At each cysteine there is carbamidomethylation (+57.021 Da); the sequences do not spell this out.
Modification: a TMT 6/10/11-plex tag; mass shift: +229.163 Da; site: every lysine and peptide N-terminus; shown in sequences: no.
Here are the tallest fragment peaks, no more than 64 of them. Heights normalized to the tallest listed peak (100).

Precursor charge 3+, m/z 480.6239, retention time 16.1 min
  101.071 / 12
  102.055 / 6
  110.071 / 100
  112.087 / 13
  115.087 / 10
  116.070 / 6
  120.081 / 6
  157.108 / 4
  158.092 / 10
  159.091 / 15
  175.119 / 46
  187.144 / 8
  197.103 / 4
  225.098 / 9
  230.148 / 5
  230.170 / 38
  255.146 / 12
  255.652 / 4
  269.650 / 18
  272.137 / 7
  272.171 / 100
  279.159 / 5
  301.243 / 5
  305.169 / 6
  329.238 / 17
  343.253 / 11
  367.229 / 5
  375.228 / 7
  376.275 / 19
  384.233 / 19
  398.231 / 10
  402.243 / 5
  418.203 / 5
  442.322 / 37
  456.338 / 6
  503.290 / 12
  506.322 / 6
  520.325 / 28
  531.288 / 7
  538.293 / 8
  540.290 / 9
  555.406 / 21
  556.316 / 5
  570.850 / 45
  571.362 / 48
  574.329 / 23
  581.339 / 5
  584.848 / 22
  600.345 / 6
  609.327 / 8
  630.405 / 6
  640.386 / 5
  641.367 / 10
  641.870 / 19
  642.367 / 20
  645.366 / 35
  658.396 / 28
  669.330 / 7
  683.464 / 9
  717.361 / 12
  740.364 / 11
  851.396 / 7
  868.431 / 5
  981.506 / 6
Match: VLLQAEREPR, almost certain, 99%
Modified residues: only the fixed ones | Elemental formula: C60[13C]4H111N18[15N]O18 | Matched intensity: 42% | Backbone bonds with an ion: 8 of 9 | Measured neutral mass: 1438.850 Da
Peak annotations: 175.119 y1+ | 272.171 y2+ | 279.159 y4++ | 556.316 y9++ | 329.238 b1+ | 442.322 b2+ | 555.406 b3+ | 683.464 b4+ | 520.325 b7++ | 584.848 b8++ | 157.108 y1-H2O+ | 158.092 y1-NH3+ | 255.146 y2-NH3+ | 540.290 y4-NH3+ | 669.330 y5-NH3+ | 740.364 y6-NH3+ | 868.431 y7-NH3+ | 981.506 y8-NH3+ | 301.243 a1+ | 101.071 imm. Q | 102.055 imm. E | 112.087 imm. R-NH3 | 230.170 whole tag

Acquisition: Sample origin: Gallus gallus. Sample conditions: strain: specific-pathogen-free chicken; material: bursa of Fabricius; fraction: 5. Digestion of the proteins employed trypsin. Fragmentation: HCD; instrument: Q Exactive Plus.